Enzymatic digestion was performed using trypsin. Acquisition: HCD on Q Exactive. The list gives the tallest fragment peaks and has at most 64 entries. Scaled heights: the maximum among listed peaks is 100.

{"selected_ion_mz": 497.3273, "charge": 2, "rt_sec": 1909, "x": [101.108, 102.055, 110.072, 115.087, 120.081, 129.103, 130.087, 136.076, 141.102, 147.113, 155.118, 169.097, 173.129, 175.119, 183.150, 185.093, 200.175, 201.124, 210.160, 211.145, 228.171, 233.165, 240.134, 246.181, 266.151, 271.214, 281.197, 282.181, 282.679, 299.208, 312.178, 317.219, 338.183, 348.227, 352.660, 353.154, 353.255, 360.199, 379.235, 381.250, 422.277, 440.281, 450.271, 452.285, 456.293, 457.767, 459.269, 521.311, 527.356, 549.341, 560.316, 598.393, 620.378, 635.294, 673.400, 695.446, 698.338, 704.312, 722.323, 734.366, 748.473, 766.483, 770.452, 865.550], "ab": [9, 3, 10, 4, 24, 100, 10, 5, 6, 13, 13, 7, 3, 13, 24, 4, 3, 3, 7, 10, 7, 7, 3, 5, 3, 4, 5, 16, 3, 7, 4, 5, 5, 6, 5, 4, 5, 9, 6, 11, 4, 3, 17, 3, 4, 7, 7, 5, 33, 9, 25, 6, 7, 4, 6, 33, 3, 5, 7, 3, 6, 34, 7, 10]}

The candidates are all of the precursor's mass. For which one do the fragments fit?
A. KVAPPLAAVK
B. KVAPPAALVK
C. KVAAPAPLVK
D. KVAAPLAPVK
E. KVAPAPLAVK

KVAPAPLAVK (E). Matched b and y ions stand at 11 for A, 11 for B, 10 for C, 10 for D and 13 for E.

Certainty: almost certain
Fragment ions: 101.11 a1, 129.10 y1-H2O, 130.09 y1-NH3, 147.11 y1, 200.18 a2, 210.16 b2-H2O, 211.15 b2-NH3, 228.17 b2, 240.13 int. APA, 246.18 y2, 266.15 int. PAP, 271.21 a3, 281.20 b3-H2O, 282.18 b3-NH3, 282.68 b6^2, 299.21 b3, 317.22 y3, 348.23 y7^2, 379.24 b4-NH3, 381.25 int. PLAV, 450.27 b5-NH3, 527.36 y5, 549.34 int. PAPLAV, 598.39 y6, 695.45 y7, 748.47 b8, 766.48 y8, 865.55 y9